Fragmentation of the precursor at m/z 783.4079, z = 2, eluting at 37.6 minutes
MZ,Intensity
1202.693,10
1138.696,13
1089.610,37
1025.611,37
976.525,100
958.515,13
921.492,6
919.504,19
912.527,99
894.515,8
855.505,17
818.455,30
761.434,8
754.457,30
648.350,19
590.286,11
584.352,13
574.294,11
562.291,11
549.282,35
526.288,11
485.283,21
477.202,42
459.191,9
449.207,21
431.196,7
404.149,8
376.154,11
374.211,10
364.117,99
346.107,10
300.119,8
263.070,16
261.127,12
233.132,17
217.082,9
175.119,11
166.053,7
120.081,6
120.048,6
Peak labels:
175.12 y1 +R
549.28 y5
648.35 y6 +V
761.43 y7 +L
818.46 y8 +G
919.50 y9 +T
976.53 y10 +G
1089.61 y11 +L
1202.69 y12 +L
217.08 b2 +TD
364.12 b3 +M(ox)
477.20 b4 +L
590.29 b5 +L
485.28 y5-CH4SO
584.35 y6-CH4SO
754.46 y8-CH4SO
855.51 y9-CH4SO
912.53 y10-CH4SO
958.52 y10-H2O
1025.61 y11-CH4SO
1138.70 y12-CH4SO
300.12 b3-CH4SO
346.11 b3-H2O
459.19 b4-H2O
526.29 b5-CH4SO
449.21 a4
562.29 a5
233.13 M(ox)L-CO internal
261.13 M(ox)L internal
263.07 DM(ox) internal
374.21 M(ox)LL internal
376.15 DM(ox)L internal
Potential peptides:
* TDM(ox)LLGTGLVGGIM(ox)R [confident, 99%]
PTMs: oxidation on M3 and oxidation on M14 | Formula: C65H116N18O22S2 | Monoisotopic mass: 1564.7953 Da | Precursor mass error: +3.8 ppm | Explained intensity: 93% | Cleavages seen: 10 of 14 | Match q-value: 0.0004 | Protein: FAD-dependent pyridine nucleotide-disulfide oxidoreductase (TEPIRE1_1469, F4LUX7) | Taxon: Tepidanaerobacter acetatoxydans | Precursor neutral mass: 1564.801 Da | Stretches of unproven order: T1-D2, G11-M14

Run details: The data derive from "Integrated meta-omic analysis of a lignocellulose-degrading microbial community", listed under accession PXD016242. Recorded for this sample: organism: SEM1b microbial consortium (Ruminiclostridium thermocellum, Coprothermobacter proteolyticus, Methanothermobacter thermautotrophicus and others); material: cells from culture; medium: spruce cellulose medium; time: 38 h. The digesting enzyme was trypsin. The mass spectrometer used was Q Exactive, with HCD as the fragmentation method.